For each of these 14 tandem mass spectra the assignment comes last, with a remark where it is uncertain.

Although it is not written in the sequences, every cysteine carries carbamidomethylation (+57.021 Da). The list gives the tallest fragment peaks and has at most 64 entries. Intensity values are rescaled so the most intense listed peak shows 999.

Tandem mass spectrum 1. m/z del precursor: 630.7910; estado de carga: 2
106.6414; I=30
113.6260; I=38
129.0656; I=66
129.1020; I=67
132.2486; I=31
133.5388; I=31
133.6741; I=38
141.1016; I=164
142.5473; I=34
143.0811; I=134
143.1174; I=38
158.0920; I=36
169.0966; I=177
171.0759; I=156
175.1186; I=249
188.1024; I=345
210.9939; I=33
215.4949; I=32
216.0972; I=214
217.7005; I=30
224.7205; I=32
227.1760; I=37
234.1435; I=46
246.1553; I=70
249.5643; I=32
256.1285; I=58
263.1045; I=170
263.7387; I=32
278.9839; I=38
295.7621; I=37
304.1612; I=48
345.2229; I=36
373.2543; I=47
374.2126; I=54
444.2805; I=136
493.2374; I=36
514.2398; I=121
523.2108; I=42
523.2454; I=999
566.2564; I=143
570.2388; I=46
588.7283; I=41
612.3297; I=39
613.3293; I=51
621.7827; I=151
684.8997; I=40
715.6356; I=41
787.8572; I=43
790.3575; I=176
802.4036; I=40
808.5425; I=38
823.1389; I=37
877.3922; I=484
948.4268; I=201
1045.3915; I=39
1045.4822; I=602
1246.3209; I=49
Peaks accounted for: PA-CO internal (141.1016), y1-NH3 (158.0920), PA internal (169.0966), y1 (175.1186), a2 (188.1024), b2 (216.0972), y2 (246.1553), PAS internal (256.1285), y3 (374.2126), y9-H2O++ (514.2398), y9++ (523.2454), parent-H2O++ (621.7827), y6 (790.3575), y7 (877.3922), y8 (948.4268), y9 (1045.4822)
Candidate: NTPASCQQQAR
Match probability: 0.99
Mods: only the fixed ones
Cleavages seen: 7 of 10
Order taken from the database: N1-T2, C6-Q8

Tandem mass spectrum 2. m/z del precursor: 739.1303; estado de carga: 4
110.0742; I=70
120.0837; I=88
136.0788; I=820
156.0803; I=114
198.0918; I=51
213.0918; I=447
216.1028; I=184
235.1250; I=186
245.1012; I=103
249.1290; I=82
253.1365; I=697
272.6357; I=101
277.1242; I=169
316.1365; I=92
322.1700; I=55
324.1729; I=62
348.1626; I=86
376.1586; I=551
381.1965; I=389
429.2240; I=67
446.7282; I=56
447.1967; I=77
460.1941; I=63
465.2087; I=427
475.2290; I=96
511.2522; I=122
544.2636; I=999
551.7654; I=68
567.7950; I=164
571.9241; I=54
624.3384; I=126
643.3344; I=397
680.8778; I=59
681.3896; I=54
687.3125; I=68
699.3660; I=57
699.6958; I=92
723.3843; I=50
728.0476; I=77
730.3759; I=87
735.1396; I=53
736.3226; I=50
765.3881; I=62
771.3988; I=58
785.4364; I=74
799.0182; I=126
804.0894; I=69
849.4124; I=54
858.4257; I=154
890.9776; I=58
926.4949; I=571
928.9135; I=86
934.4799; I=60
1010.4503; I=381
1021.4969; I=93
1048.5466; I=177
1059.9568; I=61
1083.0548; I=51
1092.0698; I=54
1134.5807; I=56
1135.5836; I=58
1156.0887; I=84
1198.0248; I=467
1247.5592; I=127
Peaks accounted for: imm. F (120.0837)
Candidate: VMVANKKSQDQMTEDLSLFLGNNTIR selected as M+1
Match probability: 0.35
Could also be: VMVANKKSQDQMTEDLSLFLGNN[+0.9840]TIR, probability 0.05; VMVANKKSQDQMTEDLSLFLGN[+0.9840]NTIR, probability 0.05; something else, probability 0.55

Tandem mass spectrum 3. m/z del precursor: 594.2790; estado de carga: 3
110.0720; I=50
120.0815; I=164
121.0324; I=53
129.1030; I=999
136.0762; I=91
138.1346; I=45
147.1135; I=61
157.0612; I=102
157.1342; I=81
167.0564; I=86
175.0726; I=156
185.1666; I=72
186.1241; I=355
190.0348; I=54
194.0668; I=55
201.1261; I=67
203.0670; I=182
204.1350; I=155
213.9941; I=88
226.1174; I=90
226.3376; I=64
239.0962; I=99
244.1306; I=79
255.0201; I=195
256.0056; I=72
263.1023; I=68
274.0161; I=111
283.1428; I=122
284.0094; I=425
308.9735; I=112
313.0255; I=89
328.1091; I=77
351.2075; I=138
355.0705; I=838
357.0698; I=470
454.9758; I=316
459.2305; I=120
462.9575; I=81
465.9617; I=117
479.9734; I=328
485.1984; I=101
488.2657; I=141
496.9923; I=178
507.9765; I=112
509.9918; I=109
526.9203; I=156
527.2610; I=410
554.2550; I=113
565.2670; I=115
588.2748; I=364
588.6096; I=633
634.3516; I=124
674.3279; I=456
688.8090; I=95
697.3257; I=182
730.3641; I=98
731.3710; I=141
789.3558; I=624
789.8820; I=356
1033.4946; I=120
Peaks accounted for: imm. H (110.0720), imm. F (120.0815), y1-H2O (129.1030), y1 (147.1135), a2 (175.0726), y2-H2O (186.1241), b2 (203.0670), y2 (204.1350), y3 (351.2075), y8++ (459.2305), b5-H2O (485.1984), y4 (488.2657), b10++ (554.2550), y15+++ (565.2670), parent-H2O+++ (588.2748), parent-H2O+++ M+1 (588.6096), y6 (674.3279), y12-NH3++ (688.8090), y12++ (697.3257), y7 (789.3558), y14++ (789.8820)
Candidate: SDGKDFVDKDGEHFGK
Match probability: 0.99
Mods: none
Cleavages seen: 10 of 15
Order taken from the database: G3-K4, D5-D8, G11-E12

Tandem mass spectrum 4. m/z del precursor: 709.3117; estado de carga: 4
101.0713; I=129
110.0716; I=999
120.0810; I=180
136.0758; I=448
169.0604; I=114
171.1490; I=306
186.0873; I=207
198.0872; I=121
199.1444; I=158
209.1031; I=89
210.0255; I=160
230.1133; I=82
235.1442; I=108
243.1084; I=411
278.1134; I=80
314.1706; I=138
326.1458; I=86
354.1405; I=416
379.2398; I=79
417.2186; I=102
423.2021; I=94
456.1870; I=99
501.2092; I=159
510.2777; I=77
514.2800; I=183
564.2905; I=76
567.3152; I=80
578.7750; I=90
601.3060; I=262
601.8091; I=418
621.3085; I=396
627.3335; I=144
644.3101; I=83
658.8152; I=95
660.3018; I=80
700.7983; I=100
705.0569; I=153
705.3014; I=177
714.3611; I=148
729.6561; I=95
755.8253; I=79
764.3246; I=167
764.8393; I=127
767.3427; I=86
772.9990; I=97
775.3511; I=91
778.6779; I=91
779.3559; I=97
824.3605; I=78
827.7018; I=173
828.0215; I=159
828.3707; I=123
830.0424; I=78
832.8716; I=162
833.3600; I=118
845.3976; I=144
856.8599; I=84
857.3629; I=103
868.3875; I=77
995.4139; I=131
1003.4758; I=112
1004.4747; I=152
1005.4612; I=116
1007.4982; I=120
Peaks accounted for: imm. Q (101.0713), imm. H (110.0716), imm. F (120.0810), imm. Y (136.0758), b2 (169.0604), GQ internal (186.0873), a3 (198.0872), GGQ internal (243.1084), YN internal (278.1134), a4 (326.1458), b4 (354.1405), y4 (417.2186), y8++ (423.2021), b5 (501.2092), y5 (564.2905), y6 (621.3085), parent-NH3++++ (705.0569), parent-NH3++++ M+1 (705.3014), y14-NH3++ (755.8253), y20+++ (778.6779), y15-NH3++ (824.3605), y21+++ (827.7018), y8-NH3 (828.3707), y15++ (832.8716), y8 (845.3976), b15++ (856.8599), b15++ M+1 (857.3629), b17++ (995.4139)
Candidate: [-17.0265]-QGGQFEQHFQHGGYQYNHSGFGQGR
Match probability: 0.90
Mods: cyclisation to pyroglutamate on the N-terminus
Cleavages seen: 9 of 24
Order taken from the database: Q1-G2, G3-Q4, E6-Q10, H11-Q15, Y16-N17, H18-S19, G22-R25

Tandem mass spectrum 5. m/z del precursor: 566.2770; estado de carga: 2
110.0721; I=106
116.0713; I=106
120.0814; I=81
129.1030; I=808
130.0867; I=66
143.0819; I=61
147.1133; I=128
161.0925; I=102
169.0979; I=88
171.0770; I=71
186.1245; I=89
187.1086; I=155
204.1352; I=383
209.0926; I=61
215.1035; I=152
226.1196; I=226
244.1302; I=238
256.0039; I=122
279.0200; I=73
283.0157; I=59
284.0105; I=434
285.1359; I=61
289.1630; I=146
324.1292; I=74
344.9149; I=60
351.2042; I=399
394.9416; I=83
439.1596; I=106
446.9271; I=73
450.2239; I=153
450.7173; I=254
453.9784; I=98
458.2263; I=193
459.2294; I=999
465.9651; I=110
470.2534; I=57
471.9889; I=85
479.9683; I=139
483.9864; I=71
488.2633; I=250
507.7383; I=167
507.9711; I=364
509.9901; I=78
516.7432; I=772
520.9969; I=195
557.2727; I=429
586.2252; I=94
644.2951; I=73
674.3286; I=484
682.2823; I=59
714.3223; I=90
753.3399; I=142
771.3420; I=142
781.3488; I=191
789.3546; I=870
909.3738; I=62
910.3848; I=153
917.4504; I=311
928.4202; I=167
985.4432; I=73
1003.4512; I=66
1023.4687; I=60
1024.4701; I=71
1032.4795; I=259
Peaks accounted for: imm. H (110.0721), imm. F (120.0814), y1-H2O (129.1030), y1-NH3 (130.0867), y1 (147.1133), y2-H2O (186.1245), a2 (187.1086), y2 (204.1352), b2 (215.1035), DK internal (244.1302), HF internal (285.1359), GEH internal (324.1292), y3 (351.2042), DGEH internal (439.1596), y8-H2O++ (450.2239), y8-NH3++ (450.7173), b4 (458.2263), y8++ (459.2294), y4-H2O (470.2534), y4 (488.2633), y9-H2O++ (507.7383), y9++ (516.7432), parent-H2O++ (557.2727), b6 (644.2951), y6 (674.3286), y7-H2O (771.3420), b7 (781.3488), y7 (789.3546), y8 (917.4504), b8 (928.4202), b9 (985.4432), y9 (1032.4795)
Candidate: VDKDGEHFGK
Match probability: 0.99
Mods: none
Cleavages seen: 8 of 9
Order taken from the database: G5-E6

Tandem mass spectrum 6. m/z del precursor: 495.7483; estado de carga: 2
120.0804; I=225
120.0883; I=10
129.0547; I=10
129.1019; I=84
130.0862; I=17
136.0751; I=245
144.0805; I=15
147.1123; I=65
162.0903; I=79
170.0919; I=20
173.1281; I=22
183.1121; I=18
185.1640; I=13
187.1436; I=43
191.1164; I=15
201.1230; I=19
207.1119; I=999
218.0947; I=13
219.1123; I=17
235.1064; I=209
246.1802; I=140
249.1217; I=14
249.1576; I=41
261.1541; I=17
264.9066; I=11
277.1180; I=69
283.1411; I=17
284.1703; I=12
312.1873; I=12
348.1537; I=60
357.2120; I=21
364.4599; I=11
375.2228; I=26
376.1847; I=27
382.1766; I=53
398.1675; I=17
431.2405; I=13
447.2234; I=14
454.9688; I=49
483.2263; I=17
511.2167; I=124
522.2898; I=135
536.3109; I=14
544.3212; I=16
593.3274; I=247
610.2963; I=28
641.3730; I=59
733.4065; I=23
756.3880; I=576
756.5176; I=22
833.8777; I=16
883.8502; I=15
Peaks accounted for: imm. F (120.0804), y1-H2O (129.1019), y1-NH3 (130.0862), imm. Y (136.0751), y1 (147.1123), AF-CO internal (191.1164), a2 (207.1119), AF internal (219.1123), b2 (235.1064), y2 (246.1802), FE-CO internal (249.1217), FE internal (277.1180), AFE internal (348.1537), y3-H2O (357.2120), y3 (375.2228), FEV internal (376.1847), FYA internal (382.1766), b3 (398.1675), AFEV internal (447.2234), YAFE internal (511.2167), y4 (522.2898), y5 (593.3274), y6 (756.3880)
Candidate: SFYAFEVK
Match probability: 0.99
Mods: none
Cleavages seen: 6 of 7
Order taken from the database: S1-F2

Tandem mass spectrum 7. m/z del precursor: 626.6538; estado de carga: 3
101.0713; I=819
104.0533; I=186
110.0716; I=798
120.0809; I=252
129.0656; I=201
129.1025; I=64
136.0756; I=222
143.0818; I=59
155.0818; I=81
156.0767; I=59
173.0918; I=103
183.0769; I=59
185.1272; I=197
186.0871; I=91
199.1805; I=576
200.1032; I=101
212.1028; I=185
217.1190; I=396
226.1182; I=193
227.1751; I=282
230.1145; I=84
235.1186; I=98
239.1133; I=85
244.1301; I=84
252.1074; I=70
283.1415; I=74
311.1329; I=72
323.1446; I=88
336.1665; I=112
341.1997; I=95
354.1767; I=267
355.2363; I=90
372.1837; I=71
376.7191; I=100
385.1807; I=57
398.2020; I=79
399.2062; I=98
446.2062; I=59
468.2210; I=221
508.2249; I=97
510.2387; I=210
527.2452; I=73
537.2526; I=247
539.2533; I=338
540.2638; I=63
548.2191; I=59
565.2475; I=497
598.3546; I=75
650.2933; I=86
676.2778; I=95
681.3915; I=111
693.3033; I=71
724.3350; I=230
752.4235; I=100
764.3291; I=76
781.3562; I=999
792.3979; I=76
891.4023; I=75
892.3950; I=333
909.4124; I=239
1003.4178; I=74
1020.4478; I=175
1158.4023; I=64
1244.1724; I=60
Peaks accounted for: imm. Q (101.0713), imm. H (110.0716), AA internal (143.0818), TA-H2O internal (155.0818), TA internal (173.0918), QG internal (186.0871), a2 (199.1805), AQ internal (200.1032), QT-H2O internal (212.1028), y2 (217.1190), TAA-H2O internal (226.1182), b2 (227.1751), QT internal (230.1145), HP internal (235.1186), TAA internal (244.1301), NH internal (252.1074), ANH internal (323.1446), y3-H2O (336.1665), y3 (354.1767), b3 (355.2363), AQQG internal (385.1807), y9-H2O++ (446.2062), y4 (468.2210), y10-H2O++ (510.2387), y5 (539.2533), b6 (598.3546), y6-NH3 (650.2933), b7-H2O (681.3915), y7 (724.3350), b8-H2O (752.4235), y8-NH3 (764.3291), y8 (781.3562), y9-H2O (891.4023), y9-NH3 (892.3950), y9 (909.4124), y10-NH3 (1020.4478)
Candidate: LLQTAATAAQQGGQANHPT
Match probability: 0.99
Mods: none
Cleavages seen: 10 of 18
Order taken from the database: T4-A6, T7-Q10, G13-Q14, P18-T19

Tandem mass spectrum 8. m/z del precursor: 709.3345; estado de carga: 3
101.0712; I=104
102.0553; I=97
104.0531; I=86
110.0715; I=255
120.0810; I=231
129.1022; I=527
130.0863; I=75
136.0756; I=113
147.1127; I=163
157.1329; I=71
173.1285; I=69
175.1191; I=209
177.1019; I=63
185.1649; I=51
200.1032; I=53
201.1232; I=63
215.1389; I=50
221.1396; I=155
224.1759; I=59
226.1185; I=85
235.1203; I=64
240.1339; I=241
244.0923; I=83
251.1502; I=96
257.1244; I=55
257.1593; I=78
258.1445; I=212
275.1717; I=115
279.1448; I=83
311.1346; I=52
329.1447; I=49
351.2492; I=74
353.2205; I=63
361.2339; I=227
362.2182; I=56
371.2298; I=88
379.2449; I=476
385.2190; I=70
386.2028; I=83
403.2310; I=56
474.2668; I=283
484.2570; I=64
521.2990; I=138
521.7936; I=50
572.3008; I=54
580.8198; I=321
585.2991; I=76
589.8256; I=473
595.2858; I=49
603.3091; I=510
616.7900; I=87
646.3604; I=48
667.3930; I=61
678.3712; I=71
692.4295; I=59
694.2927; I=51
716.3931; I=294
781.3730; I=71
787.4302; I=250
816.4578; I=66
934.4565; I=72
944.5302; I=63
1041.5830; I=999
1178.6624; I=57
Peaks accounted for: imm. Q (101.0712), a1 (102.0553), imm. M (104.0531), imm. F (120.0810), y1-H2O (129.1022), y1-NH3 (130.0863), y1 (147.1127), b2-H2O (240.1339), y2-H2O (257.1593), b2 (258.1445), y2 (275.1717), EAQ-H2O internal (311.1346), EAQ internal (329.1447), b3-H2O (353.2205), b3 (371.2298), y3-H2O (385.2190), y3-NH3 (386.2028), y3 (403.2310), y4 (474.2668), b4-H2O (484.2570), y5-H2O (585.2991), y5 (603.3091), y6 (716.3931), y7 (787.4302)
Candidate: EKLMQGFNEDM[+15.9949]AIEAQQK
Match probability: 0.95
Mods: oxidation on M11
Cleavages seen: 9 of 17
Order taken from the database: E1-K2, M4-M11

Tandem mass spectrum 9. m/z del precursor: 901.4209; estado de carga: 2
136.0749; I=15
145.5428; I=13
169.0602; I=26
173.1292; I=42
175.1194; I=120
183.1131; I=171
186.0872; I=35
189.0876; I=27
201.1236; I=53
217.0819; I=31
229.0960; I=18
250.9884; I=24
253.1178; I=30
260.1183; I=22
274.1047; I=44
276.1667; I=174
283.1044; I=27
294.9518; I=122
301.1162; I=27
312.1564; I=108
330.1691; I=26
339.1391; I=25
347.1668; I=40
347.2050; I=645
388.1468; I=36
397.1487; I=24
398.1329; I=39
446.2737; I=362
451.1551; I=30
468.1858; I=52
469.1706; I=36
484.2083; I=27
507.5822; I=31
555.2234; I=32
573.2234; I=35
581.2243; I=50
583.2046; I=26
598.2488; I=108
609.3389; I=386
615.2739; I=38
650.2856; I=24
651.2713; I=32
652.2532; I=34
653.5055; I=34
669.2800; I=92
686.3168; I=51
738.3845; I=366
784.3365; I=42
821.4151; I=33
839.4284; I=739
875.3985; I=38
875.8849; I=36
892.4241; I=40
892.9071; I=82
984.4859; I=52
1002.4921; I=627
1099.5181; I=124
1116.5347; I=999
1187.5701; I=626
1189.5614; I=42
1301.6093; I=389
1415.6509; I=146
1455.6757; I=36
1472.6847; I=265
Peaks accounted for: imm. Y (136.0749), a2 (173.1292), y1 (175.1194), b2-H2O (183.1131), NA internal (186.0872), SE-CO internal (189.0876), b2 (201.1236), SE internal (217.0819), NN internal (229.0960), SEG internal (274.1047), y2 (276.1667), EGN-H2O internal (283.1044), EGN internal (301.1162), b3-H2O (312.1564), b3 (330.1691), y3 (347.2050), SEGN internal (388.1468), y4 (446.2737), b5-NH3 (484.2083), b6-NH3 (598.2488), y5 (609.3389), b6 (615.2739), b7-NH3 (669.2800), b7 (686.3168), y6 (738.3845), y7-H2O (821.4151), y7 (839.4284), parent-H2O++ (892.4241), parent-NH3++ (892.9071), y8-H2O (984.4859), y8 (1002.4921), y9-NH3 (1099.5181), y9 (1116.5347), y10 (1187.5701), y11 (1301.6093), y12 (1415.6509), y13 (1472.6847)
Candidate: LSEGNNANYTEYVATR
Match probability: 0.99
Mods: none
Cleavages seen: 14 of 15
Order taken from the database: L1-S2

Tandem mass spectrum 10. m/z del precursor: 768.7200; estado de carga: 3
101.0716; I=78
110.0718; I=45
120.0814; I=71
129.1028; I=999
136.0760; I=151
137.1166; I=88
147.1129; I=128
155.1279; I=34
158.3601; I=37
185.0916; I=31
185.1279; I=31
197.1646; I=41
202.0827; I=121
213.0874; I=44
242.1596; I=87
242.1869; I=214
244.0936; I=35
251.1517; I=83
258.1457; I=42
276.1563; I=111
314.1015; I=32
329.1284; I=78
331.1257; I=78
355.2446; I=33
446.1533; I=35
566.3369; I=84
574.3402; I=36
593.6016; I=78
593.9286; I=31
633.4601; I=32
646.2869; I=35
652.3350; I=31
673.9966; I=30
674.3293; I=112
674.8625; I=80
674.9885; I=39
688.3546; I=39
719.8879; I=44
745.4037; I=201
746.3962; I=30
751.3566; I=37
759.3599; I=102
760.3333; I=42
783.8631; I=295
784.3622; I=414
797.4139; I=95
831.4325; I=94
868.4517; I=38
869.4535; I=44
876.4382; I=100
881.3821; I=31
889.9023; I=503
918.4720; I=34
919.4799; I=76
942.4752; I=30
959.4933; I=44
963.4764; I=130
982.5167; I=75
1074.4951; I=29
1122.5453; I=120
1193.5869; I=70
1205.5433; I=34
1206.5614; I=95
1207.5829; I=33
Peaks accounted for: imm. Q (101.0716), y1-H2O (129.1028), y1 (147.1129), y2-H2O (242.1869), y4 (574.3402), y6 (745.4037), y13-NH3++ (760.3333), y7 (876.4382), y8 (963.4764), y9-NH3 (1074.4951), y10 (1206.5614)
Candidate: VRLRN[+0.9840]KSNEDQSMGNWQIK
Match probability: 0.45
Could also be: VRLRNKSN[+0.9840]EDQSMGNWQIK, probability 0.35; VRLRNKSNEDQ[+0.9840]SMGNWQIK, probability 0.05; VRLRNKSNEDQSMGNWQIK selected as M+1, probability 0.05

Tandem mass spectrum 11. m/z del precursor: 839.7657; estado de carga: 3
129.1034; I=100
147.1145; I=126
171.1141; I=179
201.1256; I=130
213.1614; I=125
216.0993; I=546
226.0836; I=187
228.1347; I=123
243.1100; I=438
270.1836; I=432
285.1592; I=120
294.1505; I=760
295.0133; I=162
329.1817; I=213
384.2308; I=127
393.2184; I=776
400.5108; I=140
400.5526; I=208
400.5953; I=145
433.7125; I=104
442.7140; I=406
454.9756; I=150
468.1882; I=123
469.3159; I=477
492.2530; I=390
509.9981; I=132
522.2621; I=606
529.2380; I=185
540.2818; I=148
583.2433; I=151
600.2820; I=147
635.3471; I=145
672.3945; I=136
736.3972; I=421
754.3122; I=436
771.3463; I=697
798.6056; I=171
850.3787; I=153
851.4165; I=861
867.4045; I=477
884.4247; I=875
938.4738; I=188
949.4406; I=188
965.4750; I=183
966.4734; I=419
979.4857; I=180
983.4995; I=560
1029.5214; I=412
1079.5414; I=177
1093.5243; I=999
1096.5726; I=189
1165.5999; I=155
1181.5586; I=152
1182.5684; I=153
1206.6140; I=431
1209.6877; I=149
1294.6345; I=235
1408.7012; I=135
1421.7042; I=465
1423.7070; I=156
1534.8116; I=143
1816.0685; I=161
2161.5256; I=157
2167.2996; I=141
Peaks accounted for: y1-H2O (129.1034), y1 (147.1145), IS internal (201.1256), IV internal (213.1614), TN internal (216.0993), NI internal (228.1347), NQ internal (243.1100), GNI internal (285.1592), y2 (294.1505), ISQ internal (329.1817), y3 (393.2184), y4 (522.2621), b5 (529.2380), b6-NH3 (583.2433), b6 (600.2820), y5 (635.3471), y6-CH4SO (672.3945), y6 (736.3972), b8-NH3 (754.3122), b8 (771.3463), y7 (851.4165), b9-NH3 (867.4045), b9 (884.4247), b10-H2O (965.4750), b10-NH3 (966.4734), y8 (979.4857), b10 (983.4995), y9-CH4SO (1029.5214), b11-NH3 (1079.5414), y9 (1093.5243), b11 (1096.5726), b12-H2O (1165.5999), y10 (1206.6140), b13-NH3 (1294.6345), y12 (1421.7042), y13 (1534.8116)
Candidate: ATNQNAGNIVISQLNQDTLEVM[+15.9949]K
Match probability: 0.99
Mods: oxidation on M22
Cleavages seen: 16 of 22
Order taken from the database: A1-N5, G7-N8, S12-Q13

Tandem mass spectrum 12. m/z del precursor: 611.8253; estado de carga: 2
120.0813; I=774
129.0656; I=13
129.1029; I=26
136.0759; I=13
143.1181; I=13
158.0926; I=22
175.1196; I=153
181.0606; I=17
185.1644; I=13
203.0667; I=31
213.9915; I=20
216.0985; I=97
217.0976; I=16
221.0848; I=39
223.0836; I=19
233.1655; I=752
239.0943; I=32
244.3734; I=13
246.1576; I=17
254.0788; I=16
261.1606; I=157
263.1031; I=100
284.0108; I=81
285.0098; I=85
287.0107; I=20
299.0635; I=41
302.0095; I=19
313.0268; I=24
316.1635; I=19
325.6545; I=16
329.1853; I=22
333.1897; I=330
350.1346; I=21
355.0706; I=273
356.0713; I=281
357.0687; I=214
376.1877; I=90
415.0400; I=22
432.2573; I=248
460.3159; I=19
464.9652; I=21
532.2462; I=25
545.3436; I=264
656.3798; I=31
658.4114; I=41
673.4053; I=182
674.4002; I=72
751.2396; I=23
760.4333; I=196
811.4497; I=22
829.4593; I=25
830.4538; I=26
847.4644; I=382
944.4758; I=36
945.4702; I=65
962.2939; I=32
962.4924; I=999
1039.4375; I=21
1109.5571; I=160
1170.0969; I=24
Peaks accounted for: imm. F (120.0813), y1-NH3 (158.0926), y1 (175.1196), DS internal (203.0667), SQ internal (216.0985), a2 (233.1655), y2 (246.1576), b2 (261.1606), FD internal (263.1031), y3-NH3 (316.1635), SQL internal (329.1853), y3 (333.1897), FDS internal (350.1346), b3 (376.1877), y4 (432.2573), b5-H2O (532.2462), y5 (545.3436), y6-NH3 (656.3798), y6 (673.4053), y7 (760.4333), y8-H2O (829.4593), y8 (847.4644), y9-H2O (944.4758), y9-NH3 (945.4702), y9 (962.4924), y10 (1109.5571)
Candidate: LFDSSQLVSAR
Match probability: 0.99
Mods: none
Cleavages seen: 10 of 10
Order taken from the database: none

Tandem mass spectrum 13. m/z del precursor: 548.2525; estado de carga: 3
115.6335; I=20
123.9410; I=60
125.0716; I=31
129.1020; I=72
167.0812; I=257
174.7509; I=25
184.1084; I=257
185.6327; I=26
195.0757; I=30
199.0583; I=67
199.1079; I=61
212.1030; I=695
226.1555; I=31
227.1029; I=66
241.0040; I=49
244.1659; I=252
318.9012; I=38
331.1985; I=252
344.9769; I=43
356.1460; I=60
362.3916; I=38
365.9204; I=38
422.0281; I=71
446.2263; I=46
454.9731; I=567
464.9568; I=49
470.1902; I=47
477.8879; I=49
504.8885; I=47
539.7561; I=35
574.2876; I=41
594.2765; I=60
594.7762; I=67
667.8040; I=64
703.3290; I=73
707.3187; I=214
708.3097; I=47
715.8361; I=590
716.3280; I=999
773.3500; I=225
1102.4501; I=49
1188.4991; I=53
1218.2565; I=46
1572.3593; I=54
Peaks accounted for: y1-H2O (129.1020), a2 (184.1084), b2-NH3 (195.0757), PE-CO internal (199.1079), b2 (212.1030), y2-H2O (226.1555), PE internal (227.1029), y2 (244.1659), y3 (331.1985), PEE internal (356.1460), y4 (446.2263), NPEE internal (470.1902), y12+++ (477.8879), y5 (574.2876), y10-H2O++ (594.2765), y10-H2O++ M+1 (594.7762), y11++ (667.8040), y6 (703.3290), y12-H2O++ (707.3187), y12++ (716.3280), y13++ (773.3500)
Candidate: PNPEENMKQ[+0.9840]QDSPK
Match probability: 0.90
Mods: deamidation on Q9
Cleavages seen: 8 of 13
Order taken from the database: E4-K8, P13-K14

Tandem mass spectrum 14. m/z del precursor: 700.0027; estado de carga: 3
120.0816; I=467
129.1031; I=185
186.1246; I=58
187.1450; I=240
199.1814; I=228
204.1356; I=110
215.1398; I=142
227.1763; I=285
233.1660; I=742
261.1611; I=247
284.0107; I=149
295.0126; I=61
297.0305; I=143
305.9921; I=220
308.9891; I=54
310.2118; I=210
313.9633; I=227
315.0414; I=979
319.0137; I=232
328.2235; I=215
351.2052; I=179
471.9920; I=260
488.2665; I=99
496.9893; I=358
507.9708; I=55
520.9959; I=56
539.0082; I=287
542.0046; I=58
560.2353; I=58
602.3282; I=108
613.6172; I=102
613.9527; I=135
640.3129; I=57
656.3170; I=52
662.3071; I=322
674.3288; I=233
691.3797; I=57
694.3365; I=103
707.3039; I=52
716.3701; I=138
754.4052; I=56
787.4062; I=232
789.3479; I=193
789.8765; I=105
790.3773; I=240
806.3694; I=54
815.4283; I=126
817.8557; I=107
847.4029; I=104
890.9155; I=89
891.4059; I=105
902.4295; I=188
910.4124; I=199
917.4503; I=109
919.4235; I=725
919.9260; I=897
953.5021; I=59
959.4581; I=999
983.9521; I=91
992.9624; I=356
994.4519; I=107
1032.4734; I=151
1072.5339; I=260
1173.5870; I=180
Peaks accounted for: imm. F (120.0816), y1-H2O (129.1031), y2-H2O (186.1246), y2 (204.1356), a2 (233.1660), b2 (261.1611), y3 (351.2052), y4 (488.2665), y6-H2O (656.3170), y18+++ (662.3071), y6 (674.3288), parent-NH3+++ (694.3365), y7 (789.3479), y14++ (789.8765), y15++ (847.4029), y16++ (890.9155), y17-H2O++ (910.4124), y8 (917.4503), y17++ (919.4235), y17++ M+1 (919.9260), y18-H2O++ (983.9521), y18++ (992.9624), y9 (1032.4734)
Candidate: IFGSDGKDFVDKDGEHFGK
Match probability: 0.99
Mods: none
Cleavages seen: 12 of 18
Order taken from the database: G6-V10, G14-E15, G18-K19

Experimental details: Source organism: Homo sapiens. Dissociation method: HCD.